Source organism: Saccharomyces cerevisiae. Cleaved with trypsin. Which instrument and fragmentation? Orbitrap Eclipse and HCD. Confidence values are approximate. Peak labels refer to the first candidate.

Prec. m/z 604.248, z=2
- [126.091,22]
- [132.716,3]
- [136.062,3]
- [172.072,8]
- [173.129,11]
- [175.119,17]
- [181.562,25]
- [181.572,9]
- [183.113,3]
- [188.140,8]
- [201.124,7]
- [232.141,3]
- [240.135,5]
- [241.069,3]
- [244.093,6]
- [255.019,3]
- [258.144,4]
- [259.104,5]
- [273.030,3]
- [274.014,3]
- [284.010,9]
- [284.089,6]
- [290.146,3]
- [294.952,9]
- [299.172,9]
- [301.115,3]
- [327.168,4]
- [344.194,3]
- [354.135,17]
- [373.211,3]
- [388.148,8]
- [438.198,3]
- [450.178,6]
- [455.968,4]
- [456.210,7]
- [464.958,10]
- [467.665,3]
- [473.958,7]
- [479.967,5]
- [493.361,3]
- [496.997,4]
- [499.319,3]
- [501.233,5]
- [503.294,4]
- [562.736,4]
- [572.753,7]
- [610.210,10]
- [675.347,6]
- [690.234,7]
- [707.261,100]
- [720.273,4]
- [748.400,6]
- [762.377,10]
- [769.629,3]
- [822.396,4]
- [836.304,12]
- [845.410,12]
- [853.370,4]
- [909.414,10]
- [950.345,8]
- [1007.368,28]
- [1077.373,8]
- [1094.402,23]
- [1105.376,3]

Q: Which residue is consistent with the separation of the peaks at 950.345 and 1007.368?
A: Delta = 57.023; match: glycine (G) (residue mass 57.021).

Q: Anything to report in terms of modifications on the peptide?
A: Yes. Reportable: carbamidomethylation on C7 and carbamidomethylation on C8.

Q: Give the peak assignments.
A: y1 175.119, y2 290.146, y3 450.178, y4 610.210, y5 707.261, y5^2 354.135, y6 836.304, y7 950.345, y8 1007.368, y9 1094.402, b2 201.124, b3 258.144, b5 501.233, y5-17 690.234, y9-17 1077.373, b2-18 183.113, b3-18 240.135, a2 173.129, internal GN 172.072, internal NE 244.093, internal SGN 259.104, internal GNE 301.115, internal SGNE 388.148

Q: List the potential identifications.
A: LSGNEPC[+57.0215]C[+57.0215]DR
How sure: near certain

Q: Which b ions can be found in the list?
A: b2, b3 and b5.

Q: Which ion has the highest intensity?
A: The ion observed at m/z 707.261 is y5. It represents the last 5 residues (PCCDR), charge 1+.

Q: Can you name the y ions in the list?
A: y1, y2, y3, y4, y5, y6, y7, y8 and y9.